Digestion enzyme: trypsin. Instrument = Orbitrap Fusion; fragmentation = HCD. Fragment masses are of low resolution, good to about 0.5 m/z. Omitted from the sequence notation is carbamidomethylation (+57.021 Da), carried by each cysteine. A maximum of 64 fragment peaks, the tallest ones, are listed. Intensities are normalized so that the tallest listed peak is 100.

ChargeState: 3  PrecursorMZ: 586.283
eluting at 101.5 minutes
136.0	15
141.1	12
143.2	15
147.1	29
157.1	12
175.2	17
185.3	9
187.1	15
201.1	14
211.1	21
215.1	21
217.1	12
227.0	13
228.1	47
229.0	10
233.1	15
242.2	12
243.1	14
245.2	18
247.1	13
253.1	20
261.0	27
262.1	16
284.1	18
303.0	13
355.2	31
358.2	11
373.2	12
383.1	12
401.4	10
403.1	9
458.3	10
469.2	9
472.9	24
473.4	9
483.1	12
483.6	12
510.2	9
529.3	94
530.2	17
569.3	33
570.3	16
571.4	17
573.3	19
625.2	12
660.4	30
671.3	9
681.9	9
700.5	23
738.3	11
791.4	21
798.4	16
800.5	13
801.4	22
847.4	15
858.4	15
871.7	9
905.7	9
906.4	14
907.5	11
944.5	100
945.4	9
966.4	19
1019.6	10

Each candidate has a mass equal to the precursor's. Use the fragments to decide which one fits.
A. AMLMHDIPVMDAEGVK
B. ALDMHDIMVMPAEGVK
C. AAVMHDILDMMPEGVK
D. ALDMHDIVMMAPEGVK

Candidate C. The counts of b and y ions that match are 6 for A, 3 for B, 15 for C and 4 for D.

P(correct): 99%
Fragment matches:
| m/z | ion |
|---|---|
| 147.1 | y1 |
| 529.3 | y5 |
| 660.4 | y6 |
| 791.4 | y7 |
| 906.4 | y8 |
| 1019.6 | y9 |
| 143.2 | b2 |
| 242.2 | b3 |
| 373.2 | b4 |
| 625.2 | b6 |
| 738.3 | b7 |
| 228.1 | y2-H2O |
| 355.2 | b4-H2O |
| 510.2 | b5 or y9++ |
| 530.2 | y5 isotope |